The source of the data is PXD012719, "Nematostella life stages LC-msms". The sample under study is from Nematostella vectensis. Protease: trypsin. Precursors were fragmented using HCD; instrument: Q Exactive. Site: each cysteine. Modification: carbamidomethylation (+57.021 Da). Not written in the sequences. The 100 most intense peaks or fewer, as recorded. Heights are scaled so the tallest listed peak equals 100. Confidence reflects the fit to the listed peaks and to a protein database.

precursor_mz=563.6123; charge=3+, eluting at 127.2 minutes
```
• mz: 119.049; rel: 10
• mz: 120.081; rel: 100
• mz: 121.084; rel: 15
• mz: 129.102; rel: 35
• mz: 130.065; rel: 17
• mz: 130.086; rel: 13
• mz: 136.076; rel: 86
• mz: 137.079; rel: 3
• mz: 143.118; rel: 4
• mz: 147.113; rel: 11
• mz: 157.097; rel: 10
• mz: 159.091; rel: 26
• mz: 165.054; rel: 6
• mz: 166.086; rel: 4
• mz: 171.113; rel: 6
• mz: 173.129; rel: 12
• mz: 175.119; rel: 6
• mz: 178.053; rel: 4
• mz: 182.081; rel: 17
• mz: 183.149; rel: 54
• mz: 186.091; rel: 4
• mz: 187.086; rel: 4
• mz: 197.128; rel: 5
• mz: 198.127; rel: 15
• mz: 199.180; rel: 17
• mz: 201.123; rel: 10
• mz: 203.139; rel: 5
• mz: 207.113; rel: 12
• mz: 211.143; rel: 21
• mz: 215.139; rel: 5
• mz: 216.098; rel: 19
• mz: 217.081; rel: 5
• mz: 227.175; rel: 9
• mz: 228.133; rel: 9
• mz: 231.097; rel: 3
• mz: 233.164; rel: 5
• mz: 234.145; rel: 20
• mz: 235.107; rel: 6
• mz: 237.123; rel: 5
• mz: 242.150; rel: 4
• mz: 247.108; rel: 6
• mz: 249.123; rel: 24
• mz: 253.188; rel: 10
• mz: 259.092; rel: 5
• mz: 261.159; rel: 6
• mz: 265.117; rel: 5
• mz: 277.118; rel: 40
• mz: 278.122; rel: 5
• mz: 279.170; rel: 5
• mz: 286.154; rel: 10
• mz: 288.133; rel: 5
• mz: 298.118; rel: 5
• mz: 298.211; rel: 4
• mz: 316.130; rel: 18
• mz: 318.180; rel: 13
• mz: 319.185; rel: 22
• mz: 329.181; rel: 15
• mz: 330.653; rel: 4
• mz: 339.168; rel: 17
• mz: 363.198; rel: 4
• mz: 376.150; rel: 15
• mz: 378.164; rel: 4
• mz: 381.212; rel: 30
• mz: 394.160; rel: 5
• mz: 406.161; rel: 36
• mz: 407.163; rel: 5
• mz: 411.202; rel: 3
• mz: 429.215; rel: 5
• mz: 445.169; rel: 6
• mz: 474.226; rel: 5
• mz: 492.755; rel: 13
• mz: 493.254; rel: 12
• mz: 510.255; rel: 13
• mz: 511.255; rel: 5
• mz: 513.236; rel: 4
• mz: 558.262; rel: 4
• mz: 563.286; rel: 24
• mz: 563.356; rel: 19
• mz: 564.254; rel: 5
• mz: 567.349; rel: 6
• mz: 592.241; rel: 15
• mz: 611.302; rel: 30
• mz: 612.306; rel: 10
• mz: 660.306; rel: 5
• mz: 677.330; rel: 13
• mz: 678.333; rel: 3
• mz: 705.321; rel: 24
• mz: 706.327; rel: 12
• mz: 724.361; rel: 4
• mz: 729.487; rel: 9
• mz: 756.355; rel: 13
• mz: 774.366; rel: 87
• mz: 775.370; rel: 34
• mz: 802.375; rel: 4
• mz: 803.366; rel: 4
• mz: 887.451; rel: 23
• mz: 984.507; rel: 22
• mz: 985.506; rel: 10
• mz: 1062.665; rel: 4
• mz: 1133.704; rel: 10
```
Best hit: FEEWLPIYTEFSK (confidence 0.99)
Modified residues: none | Chemical formula: C83H113N15O23 | Calculated monoisotopic mass: 1687.8134 Da | Mass error: +1.0 ppm | Explained intensity: 70% | Neutral mass: 1687.815 Da | Peptide ends: one end was not made by the enzyme | Stretches of unproven order: F1-E2
Peak identities: 120.081 is immonium F; 774.366 is y6; 136.076 is immonium Y; 183.149 is internal LP-CO; 277.118 is b2; 406.161 is b3; 129.102 is y1-H2O; 775.370 is y6 isotope; 381.212 is y3; 611.302 is y5; 159.091 is immonium W; 249.123 is a2; 705.321 is b5; 887.451 is y7; 984.507 is y8; 211.143 is internal LP; 234.145 is y2; 316.130 is internal EW; 376.150 is internal YTE-H2O; 121.084 is immonium F isotope; 592.241 is b4; 510.255 is y4; 756.355 is y6-H2O; 492.755 is y8 2+; 677.330 is a5; 130.086 is y1-NH3; 706.327 is b5 isotope; 207.113 is internal FS-CO; 493.254 is y8 2+ isotope; 147.113 is y1; 985.506 is y8 isotope; 612.306 is y5 isotope; 247.108 is internal YT-H2O; 235.107 is internal FS; 445.169 is internal EEW; 407.163 is b3 isotope; 298.118 is internal EW-H2O; 278.122 is b2 isotope; 259.092 is internal EE; 288.133 is internal EW-CO; 265.117 is internal YT; 511.255 is y4 isotope; 394.160 is internal YTE; 429.215 is internal EWL; 237.123 is internal YT-CO; 802.375 is b6; 378.164 is a3; 231.097 is internal TE; 137.079 is immonium Y isotope; 411.202 is internal EWL-H2O; 678.333 is a5 isotope